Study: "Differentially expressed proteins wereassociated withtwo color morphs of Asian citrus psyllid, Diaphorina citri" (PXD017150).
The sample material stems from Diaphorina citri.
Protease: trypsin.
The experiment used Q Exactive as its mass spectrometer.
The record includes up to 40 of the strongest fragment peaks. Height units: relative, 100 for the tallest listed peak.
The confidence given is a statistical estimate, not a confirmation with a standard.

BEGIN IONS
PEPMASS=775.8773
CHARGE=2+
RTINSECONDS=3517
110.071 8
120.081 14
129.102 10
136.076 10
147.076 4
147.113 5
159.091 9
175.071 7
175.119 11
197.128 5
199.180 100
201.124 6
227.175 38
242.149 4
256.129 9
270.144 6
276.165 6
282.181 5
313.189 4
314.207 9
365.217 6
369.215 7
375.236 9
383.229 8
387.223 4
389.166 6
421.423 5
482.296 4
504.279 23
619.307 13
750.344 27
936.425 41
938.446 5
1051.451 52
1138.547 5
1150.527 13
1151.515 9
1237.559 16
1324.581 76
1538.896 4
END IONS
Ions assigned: y1 at 175.12, y2 at 276.17, y3 at 375.24, y4 at 504.28, y5 at 619.31, y6 at 750.34, y7 at 936.43, y8 at 1051.45, y9 at 1150.53, y10 at 1237.56, y11 at 1324.58, b2 at 227.18, b3 at 314.21, b4-H2O at 383.23, b5-H2O at 482.30, a2 at 199.18, int. SS-CO at 147.08, int. SS at 175.07, int. IS at 201.12, int. ISSV at 387.22, int. SSVD at 389.17, imm. W at 159.09
Suggested sequence: IISSVDWMDEVTR
Posterior probability: 65%
Runners-up: ILSSVDWMDEVTR [35%]
Leucine and isoleucine cannot be told apart here.